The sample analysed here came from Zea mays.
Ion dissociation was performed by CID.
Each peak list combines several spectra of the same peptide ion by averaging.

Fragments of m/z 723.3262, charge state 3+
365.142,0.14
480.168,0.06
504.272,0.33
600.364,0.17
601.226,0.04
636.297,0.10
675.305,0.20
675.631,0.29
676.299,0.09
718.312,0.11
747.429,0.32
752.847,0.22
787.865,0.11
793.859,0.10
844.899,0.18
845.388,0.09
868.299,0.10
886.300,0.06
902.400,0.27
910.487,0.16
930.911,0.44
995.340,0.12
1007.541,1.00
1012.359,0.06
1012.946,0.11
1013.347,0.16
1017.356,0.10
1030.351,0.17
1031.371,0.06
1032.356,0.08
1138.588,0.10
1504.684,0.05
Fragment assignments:
ion	m/z
y5	600.364
y6	747.429
y7	910.487
y8	1007.541
y8^2+	504.272
y9	1138.588
y13^2+	787.865
y14^2+	844.899
y15^2+	902.400
y16^2+	930.911
y17^3+	675.305
b4	365.142
b5	480.168
b10	1030.351
b10-18	1012.359
b10-17	1013.347
PYFEV internal	636.297
y17^3+ M+1	675.631
y14^2+ M+1	845.388
b10 M+1	1031.371
Likeliest peptide: GSYGDNASDYMPYFEVKPK
P(correct): 99%
Competing matches: none close
Monoisotopic mass: 2166.9568 Da | Matched intensity: 79%